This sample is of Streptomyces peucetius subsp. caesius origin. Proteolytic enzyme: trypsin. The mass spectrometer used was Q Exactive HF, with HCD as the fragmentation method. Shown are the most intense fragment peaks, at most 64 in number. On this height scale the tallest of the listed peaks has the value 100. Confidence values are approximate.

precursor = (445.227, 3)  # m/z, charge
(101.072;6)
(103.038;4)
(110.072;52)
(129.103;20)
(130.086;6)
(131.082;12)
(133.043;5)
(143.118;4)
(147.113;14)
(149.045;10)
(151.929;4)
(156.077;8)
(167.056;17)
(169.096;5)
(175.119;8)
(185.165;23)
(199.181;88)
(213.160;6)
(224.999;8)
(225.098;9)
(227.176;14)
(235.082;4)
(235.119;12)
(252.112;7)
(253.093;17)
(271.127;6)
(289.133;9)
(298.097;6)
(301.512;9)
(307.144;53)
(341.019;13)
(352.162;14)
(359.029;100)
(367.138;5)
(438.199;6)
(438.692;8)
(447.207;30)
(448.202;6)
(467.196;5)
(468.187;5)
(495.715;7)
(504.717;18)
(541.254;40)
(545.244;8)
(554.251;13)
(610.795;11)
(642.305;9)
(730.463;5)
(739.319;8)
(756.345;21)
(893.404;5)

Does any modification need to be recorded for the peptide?
Yes, the peptide has carbamidomethylation on C10.

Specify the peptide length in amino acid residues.
11 residues long.

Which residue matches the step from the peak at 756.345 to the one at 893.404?
The gap comes to 137.059. The residue that fits is histidine (H), residue mass 137.059.

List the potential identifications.
LLVDHNTPHC[Carbamidomethyl]K, probability 0.99

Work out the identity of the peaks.
110.072 Imm-H; 129.103 y1-H2O; 130.086 y1-NH3; 133.043 Imm-C(cam); 147.113 y1; 185.165 int LV-CO; 199.181 a2; 213.160 int LV; 225.098 int DH-CO; 227.176 b2; 235.119 int PH; 253.093 int DH; 271.127 y4 2+; 289.133 y2-H2O; 298.097 int HC[Carbamidomethyl]; 307.144 y2; 352.162 int VDH; 367.138 int DHN; 438.199 y7-H2O 2+; 438.692 y7-NH3 2+; 447.207 y7 2+; 495.715 y8-H2O 2+; 504.717 y8 2+; 541.254 y4; 545.244 y9-H2O 2+; 554.251 y9 2+; 610.795 y10 2+; 642.305 y5; 739.319 y6-NH3; 756.345 y6; 893.404 y7

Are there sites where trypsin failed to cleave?
No site was missed.

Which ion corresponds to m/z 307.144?
m/z 307.144 is labelled y2, which refers to the last 2 residues (CK), charge 1+.

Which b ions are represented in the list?
b2.